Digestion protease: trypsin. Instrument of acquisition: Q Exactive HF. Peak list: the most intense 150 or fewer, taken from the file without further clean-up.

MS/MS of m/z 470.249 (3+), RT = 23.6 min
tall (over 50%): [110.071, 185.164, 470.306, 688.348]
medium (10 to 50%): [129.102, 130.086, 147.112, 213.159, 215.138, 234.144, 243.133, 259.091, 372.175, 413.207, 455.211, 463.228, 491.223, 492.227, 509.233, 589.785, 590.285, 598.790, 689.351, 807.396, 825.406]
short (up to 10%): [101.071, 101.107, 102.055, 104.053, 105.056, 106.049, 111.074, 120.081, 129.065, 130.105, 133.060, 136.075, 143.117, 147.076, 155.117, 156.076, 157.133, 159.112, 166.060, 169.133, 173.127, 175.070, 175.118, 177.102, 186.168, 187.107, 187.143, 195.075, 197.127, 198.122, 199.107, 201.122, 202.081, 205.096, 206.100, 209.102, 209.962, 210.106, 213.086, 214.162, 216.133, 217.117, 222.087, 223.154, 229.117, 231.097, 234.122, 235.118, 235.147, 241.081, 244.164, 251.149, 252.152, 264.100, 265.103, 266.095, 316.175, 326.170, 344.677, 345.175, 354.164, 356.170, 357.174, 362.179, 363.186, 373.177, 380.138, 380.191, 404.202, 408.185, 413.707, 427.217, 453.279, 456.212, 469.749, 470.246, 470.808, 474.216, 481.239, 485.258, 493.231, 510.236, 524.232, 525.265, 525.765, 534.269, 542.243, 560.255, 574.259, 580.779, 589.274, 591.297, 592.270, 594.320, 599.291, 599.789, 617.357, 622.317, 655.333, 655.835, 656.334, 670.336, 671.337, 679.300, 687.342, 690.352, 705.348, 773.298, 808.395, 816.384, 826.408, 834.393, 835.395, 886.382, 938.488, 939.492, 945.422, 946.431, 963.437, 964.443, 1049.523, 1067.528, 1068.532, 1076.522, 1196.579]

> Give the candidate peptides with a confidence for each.
  VIEEIHPVEESK (confidence 99%)

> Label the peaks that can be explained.
101.11 is immonium K, 102.06 is immonium E, 110.07 is immonium H, 111.07 is immonium H iso1, 129.10 is y1-H2O, 130.09 is y1-NH3, 130.11 is y1-H2O iso1, 147.11 is y1, 169.13 is int. PV-CO, 185.16 is a2, 186.17 is a2 iso1, 197.13 is int. PV, 201.12 is int. VE-CO, 213.16 is b2, 214.16 is b2 iso1, 215.14 is int. IE-CO, 216.13 is y2-H2O, 217.12 is y2-NH3, 223.15 is int. IH-CO, 229.12 is int. VE, 231.10 is int. EE-CO, 234.14 is y2, 235.12 is int. HP, 235.15 is y2 iso1, 241.08 is int. EE-H2O, 243.13 is int. IE, 251.15 is int. IH, 252.15 is int. IH iso1, 259.09 is int. EE, 326.17 is int. PVE, 344.68 is y6++, 345.18 is y3-H2O, 354.16 is int. IEE-H2O, 362.18 is int. EIH-H2O, 363.19 is y3, 372.18 is int. IEE, 373.18 is int. IEE iso1, 380.19 is int. EIH, 404.20 is y7-H2O++, 413.21 is y7++, 413.71 is y7++ iso1, 455.21 is int. PVEE, 456.21 is int. PVEE iso1, 463.23 is int. HPVE, 470.25 is p+++, 474.22 is y4-H2O, 485.26 is int. IEEI, 492.23 is y4, 493.23 is y4 iso1, 509.23 is int. EEIH, 510.24 is int. EEIH iso1, 525.27 is y9-H2O++, 525.77 is y9-H2O++ iso1, 534.27 is y9++, 542.24 is int. PVEES, 589.79 is y10-H2O++, 590.29 is y10-H2O++ iso1, 591.30 is y5, 598.79 is y10++, 599.29 is y10++ iso1, 599.79 is y10++ iso2, 655.33 is y11++, 655.84 is y11++ iso1, 656.33 is y11++ iso2, 670.34 is y6-H2O, 671.34 is y6-H2O iso1, 688.35 is y6, 689.35 is y6 iso1, 690.35 is y6 iso2, 807.40 is y7-H2O, 808.40 is y7-H2O iso1, 825.41 is y7, 826.41 is y7 iso1, 938.49 is y8, 939.49 is y8 iso1, 1049.52 is y9-H2O, 1067.53 is y9, 1068.53 is y9 iso1, 1196.58 is y10

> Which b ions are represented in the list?
b2.

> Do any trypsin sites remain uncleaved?
No site was missed.

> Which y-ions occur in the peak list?
y1, y2, y3, y4, y5, y6, y7, y8, y9, y10 and y11.